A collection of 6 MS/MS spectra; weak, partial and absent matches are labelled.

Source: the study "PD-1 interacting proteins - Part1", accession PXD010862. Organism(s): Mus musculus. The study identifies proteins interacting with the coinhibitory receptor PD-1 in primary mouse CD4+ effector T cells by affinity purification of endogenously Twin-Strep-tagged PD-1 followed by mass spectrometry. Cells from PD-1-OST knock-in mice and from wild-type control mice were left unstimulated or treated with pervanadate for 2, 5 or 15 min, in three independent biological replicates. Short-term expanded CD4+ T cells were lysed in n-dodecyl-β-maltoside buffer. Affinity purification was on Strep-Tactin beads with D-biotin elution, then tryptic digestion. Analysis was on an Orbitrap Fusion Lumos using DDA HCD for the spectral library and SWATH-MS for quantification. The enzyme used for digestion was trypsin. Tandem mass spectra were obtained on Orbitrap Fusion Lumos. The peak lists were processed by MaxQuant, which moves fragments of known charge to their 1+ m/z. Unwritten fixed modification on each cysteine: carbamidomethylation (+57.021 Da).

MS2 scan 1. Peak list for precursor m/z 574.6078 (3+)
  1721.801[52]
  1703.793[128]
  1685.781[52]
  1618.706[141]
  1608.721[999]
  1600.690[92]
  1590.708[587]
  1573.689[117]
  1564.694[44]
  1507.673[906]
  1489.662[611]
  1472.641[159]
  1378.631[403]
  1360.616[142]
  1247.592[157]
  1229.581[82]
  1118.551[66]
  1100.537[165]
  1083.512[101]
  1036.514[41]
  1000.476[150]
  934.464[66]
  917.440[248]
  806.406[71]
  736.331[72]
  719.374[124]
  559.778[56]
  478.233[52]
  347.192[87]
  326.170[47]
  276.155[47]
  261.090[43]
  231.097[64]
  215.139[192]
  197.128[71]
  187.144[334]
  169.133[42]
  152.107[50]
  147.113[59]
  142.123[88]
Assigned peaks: 147.113 = y1, 276.155 = y2, 1608.721 = y14, 917.440 = b8, 1590.708 = y14-18, 1721.801 = precursor
Peptide candidates:
- LGCCVIDVDSDVLEK - 90%

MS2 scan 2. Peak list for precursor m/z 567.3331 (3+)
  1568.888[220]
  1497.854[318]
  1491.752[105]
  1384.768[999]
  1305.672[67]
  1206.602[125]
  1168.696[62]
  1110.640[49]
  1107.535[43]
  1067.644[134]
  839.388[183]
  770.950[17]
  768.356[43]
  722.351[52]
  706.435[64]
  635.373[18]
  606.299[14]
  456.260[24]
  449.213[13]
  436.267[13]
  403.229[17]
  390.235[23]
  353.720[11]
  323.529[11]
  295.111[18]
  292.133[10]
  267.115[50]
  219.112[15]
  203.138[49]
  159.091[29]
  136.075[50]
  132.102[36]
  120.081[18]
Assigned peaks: 132.102 = y1, 203.138 = y2, 436.267 = b8^2, 1067.644 = b10, 1168.696 = b11, 635.373 = b12^2, 1384.768 = b13, 1497.854 = b14, 1568.888 = b15
Peptide candidates:
- RRPPGPPLPVTTDLAL - 90%

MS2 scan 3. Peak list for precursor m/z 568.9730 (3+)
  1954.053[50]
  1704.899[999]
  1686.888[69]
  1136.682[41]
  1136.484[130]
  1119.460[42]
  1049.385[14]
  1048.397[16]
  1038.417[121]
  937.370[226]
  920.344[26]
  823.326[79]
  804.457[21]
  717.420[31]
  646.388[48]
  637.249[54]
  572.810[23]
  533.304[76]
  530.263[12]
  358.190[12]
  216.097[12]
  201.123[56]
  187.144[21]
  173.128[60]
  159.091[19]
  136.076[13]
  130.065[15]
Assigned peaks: 533.304 = y5, 646.388 = y6, 717.420 = y7, 804.457 = y8, 358.190 = b6^2, 530.263 = b9^2, 201.123 = a2, 1704.899 = precursor, 159.091 = immonium W
Peptide candidates:
- [Acetyl]-SVSRKDWSALSSLAR - 90%

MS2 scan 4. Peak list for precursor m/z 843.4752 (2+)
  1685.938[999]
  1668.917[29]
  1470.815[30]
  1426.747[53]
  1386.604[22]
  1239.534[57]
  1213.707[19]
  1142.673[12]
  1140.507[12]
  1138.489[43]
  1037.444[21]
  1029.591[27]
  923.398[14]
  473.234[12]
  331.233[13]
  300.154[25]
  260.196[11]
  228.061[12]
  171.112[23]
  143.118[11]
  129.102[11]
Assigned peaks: 260.196 = y2, 331.233 = y3, 1029.591 = y9, 1142.673 = y10, 1213.707 = y11, 1470.815 = y13, 473.234 = b4, 1426.747 = b13, 129.102 = y1-18, 1685.938 = precursor
Peptide candidates:
- SKQEALKNDLVEALK - 90%

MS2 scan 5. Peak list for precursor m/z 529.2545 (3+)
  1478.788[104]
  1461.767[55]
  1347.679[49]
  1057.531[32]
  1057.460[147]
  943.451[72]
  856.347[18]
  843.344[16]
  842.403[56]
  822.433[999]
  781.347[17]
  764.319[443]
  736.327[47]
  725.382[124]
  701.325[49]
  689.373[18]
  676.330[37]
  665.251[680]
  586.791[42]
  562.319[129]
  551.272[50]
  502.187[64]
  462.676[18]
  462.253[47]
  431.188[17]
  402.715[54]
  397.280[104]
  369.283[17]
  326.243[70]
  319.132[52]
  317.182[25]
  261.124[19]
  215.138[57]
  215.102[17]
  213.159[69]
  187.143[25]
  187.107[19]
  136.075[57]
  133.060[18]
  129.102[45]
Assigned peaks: 562.319 = y5, 725.382 = y6, 822.433 = y7, 502.187 = b4, 665.251 = b5, 764.319 = b6, 431.188 = b7^2, 129.102 = y1-18, 402.715 = y7-18^2, 736.327 = a6, 261.124 = PY internal, 676.330 = PYTGEK internal, 136.075 = immonium Y
Peptide candidates:
- DRDDYVPYTGEKK - 90%

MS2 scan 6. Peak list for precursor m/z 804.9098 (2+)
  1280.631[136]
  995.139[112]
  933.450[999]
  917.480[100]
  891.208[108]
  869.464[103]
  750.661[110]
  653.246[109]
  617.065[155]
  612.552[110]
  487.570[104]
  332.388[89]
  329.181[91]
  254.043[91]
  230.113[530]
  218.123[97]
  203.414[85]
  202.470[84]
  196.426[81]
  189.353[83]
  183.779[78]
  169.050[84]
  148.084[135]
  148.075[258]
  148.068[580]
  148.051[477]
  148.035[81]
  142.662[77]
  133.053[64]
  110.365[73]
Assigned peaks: 933.450 = y7, 1280.631 = y10, 230.113 = b3, 329.181 = b4
Peptide candidates:
- SAAVSFIPFM[Oxidation]TFFK - 60%
- something unlisted - 40%